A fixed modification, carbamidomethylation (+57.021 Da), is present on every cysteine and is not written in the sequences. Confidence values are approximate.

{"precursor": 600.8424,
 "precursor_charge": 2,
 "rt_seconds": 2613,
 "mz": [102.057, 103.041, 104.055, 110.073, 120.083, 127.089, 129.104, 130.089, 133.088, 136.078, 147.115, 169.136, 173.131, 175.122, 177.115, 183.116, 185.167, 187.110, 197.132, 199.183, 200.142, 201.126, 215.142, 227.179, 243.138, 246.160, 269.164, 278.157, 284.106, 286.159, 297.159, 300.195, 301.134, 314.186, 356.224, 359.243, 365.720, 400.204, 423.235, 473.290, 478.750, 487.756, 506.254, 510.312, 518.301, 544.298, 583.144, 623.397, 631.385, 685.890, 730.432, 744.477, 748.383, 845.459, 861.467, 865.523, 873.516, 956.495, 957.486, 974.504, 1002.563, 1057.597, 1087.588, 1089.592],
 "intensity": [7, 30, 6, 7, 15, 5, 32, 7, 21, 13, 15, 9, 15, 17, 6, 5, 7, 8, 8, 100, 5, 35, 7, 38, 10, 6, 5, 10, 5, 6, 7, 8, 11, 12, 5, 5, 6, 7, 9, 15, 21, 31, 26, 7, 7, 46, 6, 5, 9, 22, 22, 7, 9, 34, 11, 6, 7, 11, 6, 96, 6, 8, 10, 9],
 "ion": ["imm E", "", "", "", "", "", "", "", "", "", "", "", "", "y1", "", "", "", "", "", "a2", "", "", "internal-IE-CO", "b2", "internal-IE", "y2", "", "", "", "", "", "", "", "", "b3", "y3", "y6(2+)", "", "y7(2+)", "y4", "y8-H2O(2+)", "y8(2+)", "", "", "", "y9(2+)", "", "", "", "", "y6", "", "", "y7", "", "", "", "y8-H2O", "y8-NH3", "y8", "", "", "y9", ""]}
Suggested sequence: IIEDEKNLAR (prob. 0.99)
Modified residues: none
Mass error: +16.0 ppm
Explained intensity: 52%
Bond coverage: 8 of 9
Neutral mass: 1199.670 Da
Order taken from the database: E5-K6

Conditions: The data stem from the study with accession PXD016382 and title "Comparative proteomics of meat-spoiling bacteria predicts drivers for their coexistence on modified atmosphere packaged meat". Sample details: material: bacterial cells; medium: meat simulation medium; time: exponential growth phase. enzyme=trypsin. Acquired on Q Exactive HF-X with HCD.